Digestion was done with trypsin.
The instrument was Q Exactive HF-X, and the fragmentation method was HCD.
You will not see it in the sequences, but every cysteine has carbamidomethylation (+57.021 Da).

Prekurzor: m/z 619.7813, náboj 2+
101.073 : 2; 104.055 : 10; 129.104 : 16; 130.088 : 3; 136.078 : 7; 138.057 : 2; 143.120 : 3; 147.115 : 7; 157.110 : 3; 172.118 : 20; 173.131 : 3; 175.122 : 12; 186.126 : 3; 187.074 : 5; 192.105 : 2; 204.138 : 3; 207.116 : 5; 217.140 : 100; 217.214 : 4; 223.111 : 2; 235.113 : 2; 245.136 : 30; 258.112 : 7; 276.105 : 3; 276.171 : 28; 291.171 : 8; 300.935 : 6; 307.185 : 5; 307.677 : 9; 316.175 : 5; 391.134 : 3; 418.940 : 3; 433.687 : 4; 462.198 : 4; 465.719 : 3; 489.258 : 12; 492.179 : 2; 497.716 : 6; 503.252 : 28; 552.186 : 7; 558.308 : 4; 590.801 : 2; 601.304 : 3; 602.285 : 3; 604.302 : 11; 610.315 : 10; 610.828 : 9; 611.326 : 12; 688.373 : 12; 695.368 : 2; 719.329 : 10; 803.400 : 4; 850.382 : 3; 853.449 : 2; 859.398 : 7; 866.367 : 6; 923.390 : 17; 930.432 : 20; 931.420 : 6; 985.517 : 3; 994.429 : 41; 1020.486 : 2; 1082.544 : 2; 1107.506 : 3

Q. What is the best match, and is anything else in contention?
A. MIAGM(ox)DTPDSGK
Confidence in the match: very strong

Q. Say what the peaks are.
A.
immonium M	104.055
y1-H2O	129.104
y1-NH3	130.088
y1	147.115
y2-H2O	186.126
y2	204.138
a2	217.140
b2	245.136
AGM(ox) internal	276.105
y3	291.171
b3	316.175
AGM(ox)D internal	391.134
y8++	433.687
y9++	462.198
y10-CH4SO++	465.719
y10++	497.716
y5	503.252
y6	604.302
y7	719.329
y8	866.367
y9	923.390
y10-CH4SO	930.432
y10	994.429
y11	1107.506